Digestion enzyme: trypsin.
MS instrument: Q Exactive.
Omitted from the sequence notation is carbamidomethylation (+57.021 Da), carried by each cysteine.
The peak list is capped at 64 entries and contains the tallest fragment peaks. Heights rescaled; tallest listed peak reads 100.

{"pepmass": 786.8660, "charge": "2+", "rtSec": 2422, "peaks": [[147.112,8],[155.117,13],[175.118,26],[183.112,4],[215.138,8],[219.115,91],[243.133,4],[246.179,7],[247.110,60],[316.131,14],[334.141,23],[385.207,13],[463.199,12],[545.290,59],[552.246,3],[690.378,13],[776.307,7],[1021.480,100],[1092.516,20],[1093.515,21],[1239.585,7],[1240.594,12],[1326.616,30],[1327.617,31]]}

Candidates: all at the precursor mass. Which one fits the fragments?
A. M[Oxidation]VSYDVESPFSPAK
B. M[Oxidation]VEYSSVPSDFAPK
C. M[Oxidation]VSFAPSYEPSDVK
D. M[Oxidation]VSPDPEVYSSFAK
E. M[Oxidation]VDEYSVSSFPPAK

Answer: C
The counts of b and y ions that match are 5 for A, 3 for B, 10 for C, 5 for D and 3 for E.

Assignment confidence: 99%
Ions assigned: 147.112 = y1; 246.179 = y2; 545.290 = y5; 1021.480 = y9; 1092.516 = y10; 1239.585 = y11; 1326.616 = y12; 247.110 = b2; 334.141 = b3; 552.246 = b5; 183.112 = b2-CH4SO; 316.131 = b3-H2O; 463.199 = b4-H2O; 219.115 = a2; 1093.515 = y10 iso1; 1327.617 = y12 iso1